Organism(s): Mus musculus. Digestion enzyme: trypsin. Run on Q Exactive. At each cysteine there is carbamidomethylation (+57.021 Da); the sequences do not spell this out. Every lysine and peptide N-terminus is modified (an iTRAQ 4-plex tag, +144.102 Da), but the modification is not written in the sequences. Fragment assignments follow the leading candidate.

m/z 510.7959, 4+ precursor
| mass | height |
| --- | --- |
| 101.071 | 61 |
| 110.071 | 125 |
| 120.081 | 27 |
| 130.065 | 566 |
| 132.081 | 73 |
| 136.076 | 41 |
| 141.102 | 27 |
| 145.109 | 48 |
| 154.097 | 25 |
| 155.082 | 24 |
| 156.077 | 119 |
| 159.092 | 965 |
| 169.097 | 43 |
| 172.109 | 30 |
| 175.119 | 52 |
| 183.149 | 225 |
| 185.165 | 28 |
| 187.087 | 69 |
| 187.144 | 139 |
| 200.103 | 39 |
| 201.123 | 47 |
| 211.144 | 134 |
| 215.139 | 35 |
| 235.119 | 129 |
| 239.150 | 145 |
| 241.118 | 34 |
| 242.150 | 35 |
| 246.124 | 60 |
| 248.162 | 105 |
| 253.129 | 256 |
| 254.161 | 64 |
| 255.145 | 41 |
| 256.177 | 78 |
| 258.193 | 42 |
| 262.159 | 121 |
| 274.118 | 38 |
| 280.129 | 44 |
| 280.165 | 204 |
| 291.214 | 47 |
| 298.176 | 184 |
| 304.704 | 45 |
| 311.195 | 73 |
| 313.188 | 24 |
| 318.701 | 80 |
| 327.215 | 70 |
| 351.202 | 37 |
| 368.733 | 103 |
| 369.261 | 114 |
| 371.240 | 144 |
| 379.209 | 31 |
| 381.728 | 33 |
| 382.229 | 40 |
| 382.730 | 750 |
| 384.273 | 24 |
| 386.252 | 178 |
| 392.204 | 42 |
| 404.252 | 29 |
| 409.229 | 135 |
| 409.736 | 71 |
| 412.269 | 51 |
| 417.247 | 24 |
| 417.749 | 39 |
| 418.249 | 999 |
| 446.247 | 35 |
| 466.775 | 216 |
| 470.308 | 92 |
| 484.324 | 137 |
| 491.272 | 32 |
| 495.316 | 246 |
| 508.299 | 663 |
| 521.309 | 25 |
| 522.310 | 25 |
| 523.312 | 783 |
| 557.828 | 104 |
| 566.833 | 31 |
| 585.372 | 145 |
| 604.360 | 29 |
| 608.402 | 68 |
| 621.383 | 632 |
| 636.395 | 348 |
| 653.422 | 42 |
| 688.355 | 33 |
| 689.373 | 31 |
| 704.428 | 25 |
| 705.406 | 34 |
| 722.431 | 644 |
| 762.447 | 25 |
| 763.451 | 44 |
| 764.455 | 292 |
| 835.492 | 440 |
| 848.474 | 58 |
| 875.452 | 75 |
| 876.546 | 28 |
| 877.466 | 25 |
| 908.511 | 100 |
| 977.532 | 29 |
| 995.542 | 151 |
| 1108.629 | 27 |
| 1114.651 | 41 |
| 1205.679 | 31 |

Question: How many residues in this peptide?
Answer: 16 residues long.

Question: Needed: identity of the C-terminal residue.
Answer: Histidine, i.e. H.

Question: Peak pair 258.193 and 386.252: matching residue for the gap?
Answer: It works out to 128.059, which fits glutamine (Q) (residue mass 128.059).

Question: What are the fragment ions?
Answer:
imm(Q) 101.071
imm(H) 110.071
internal AP-CO 141.102
whole tag 145.109
y1 156.077
imm(W) 159.092
internal AP 169.097
internal QA-CO 172.109
internal PL-CO 183.149
internal TL-CO 187.144
internal QA 200.103
internal LS 201.123
internal PL 211.144
internal TL 215.139
y2-H2O 235.119
internal IQ 242.150
internal SW-CO 246.124
y2 253.129
internal RP 254.161
internal VR 256.177
b1 258.193
b3^2 262.159
internal SW 274.118
internal PLS-H2O 280.165
internal PLS 298.176
y5^2 311.195
internal IQA 313.188
b4^2 318.701
internal LVR 369.261
internal QHI 379.209
b5^2 382.730
b2 386.252
y3-NH3 392.204
y3 409.229
b6-NH3^2 409.736
b6^2 418.249
y7-NH3^2 446.247
b7^2 466.775
internal TLVR 470.308
y4-NH3 491.272
a3 495.316
y4 508.299
b3 523.312
b9-H2O^2 557.828
b9^2 566.833
y5-NH3 604.360
a4 608.402
y5 621.383
b4 636.395
y6-NH3 705.406
y6 722.431
b5 764.455
b6 835.492
y7 908.511
y8-H2O 977.532
y8 995.542
y9 1108.629
b9-H2O 1114.651
y10 1205.679

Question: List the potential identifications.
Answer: LQHIQAPLSWTLVRPH, probability 99%